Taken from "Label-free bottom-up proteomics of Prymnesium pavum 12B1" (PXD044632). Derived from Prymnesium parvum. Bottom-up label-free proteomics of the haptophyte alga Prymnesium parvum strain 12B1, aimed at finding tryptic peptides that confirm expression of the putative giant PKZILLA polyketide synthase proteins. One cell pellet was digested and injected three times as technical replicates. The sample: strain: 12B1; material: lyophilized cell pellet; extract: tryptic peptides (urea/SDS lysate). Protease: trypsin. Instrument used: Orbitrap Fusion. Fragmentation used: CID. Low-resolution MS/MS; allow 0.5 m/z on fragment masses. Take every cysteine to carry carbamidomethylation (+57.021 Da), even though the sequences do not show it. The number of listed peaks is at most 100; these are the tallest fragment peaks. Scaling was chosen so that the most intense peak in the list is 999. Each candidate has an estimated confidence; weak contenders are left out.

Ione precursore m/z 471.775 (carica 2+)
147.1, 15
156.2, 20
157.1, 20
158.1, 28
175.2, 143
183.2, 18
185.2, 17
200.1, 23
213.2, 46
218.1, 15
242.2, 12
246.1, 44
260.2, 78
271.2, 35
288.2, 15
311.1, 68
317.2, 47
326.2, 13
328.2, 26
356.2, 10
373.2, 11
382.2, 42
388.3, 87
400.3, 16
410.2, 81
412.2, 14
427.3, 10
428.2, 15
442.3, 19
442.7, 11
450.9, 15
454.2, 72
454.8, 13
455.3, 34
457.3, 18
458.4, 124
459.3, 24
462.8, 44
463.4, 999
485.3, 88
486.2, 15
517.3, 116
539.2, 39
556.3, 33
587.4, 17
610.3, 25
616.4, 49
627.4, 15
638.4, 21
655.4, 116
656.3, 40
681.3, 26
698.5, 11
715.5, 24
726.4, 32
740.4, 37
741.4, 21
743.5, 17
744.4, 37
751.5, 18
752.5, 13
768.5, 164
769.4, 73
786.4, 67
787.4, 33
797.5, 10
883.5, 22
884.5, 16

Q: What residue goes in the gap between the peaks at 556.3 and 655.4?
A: They sit 99.1 apart, and that matches valine (V) (residue mass 99.1).

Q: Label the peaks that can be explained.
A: 175.2 is y1 +R | 458.4 is y4 +AVL | 715.5 is y6 +QE | 786.4 is y7 +A | 485.3 is b4 | 556.3 is b5 +A | 655.4 is b6 +V | 768.5 is b7 +L | 157.1 is y1-H2O | 158.1 is y1-NH3 | 271.2 is y2-NH3 | 539.2 is b5-NH3 | 638.4 is b6-NH3 | 200.1 is a2 | 328.2 is a3 | 740.4 is a7 | 462.8 is parent-H2O++ | 459.3 is y4 iso1 | 486.2 is b4 iso1 | 656.3 is b6 iso1 | 787.4 is y7 iso1

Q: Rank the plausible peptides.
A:
* RAQEAVLR 99%

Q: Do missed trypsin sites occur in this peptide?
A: Missed sites: 1, after R1.

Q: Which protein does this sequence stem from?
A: F-ATPase gamma subunit (AB1Y20_023323, A0AB34JGA5), residues 98 to 105.